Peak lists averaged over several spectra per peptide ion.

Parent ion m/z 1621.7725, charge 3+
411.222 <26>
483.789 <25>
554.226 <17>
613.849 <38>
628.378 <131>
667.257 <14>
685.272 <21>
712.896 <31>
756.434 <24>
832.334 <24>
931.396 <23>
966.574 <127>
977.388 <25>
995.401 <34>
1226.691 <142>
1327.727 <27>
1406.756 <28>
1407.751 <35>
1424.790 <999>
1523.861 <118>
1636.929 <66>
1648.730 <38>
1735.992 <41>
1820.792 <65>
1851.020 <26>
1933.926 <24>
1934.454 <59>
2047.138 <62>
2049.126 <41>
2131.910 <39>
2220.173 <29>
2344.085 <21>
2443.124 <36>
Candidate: FM[Oxidation]STAMFYPC[Carbamidomethyl]N[Deamidated]YGYIN[Deamidated]HTLSLDGDPVDVLVPTPYPLQPGSVIR
Estimated probability: 80%
Alternative assignments: FMSTAM[Oxidation]FYPC[Carbamidomethyl]N[Deamidated]YGYIN[Deamidated]HTLSLDGDPVDVLVPTPYPLQPGSVIR - 5%
The fragments leave the site open.
Source protein: Inorganic pyrophosphatase (ppa, P0A7A9)
Residues: 45-87
Peak labels (first sequence): internal-PVDV (411.222) | y9(2+) (483.789) | b5 (554.226) | y11(2+) (613.849) | y6 (628.378) | b6-H2O (667.257) | b6 (685.272) | y13(2+) (712.896) | y7 (756.434) | b7 (832.334) | b8-CH4SO (931.396) | y9 (966.574) | b8-H2O (977.388) | b8 (995.401) | y11 (1226.691) | y12 (1327.727) | y13-H2O (1406.756) | y13-NH3 (1407.751) | y13 (1424.790) | y14 (1523.861) | y15 (1636.929) | y16 (1735.992) | y17 (1851.020) | y19 (2047.138)

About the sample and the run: Sample: Escherichia coli. Acquired with HCD fragmentation.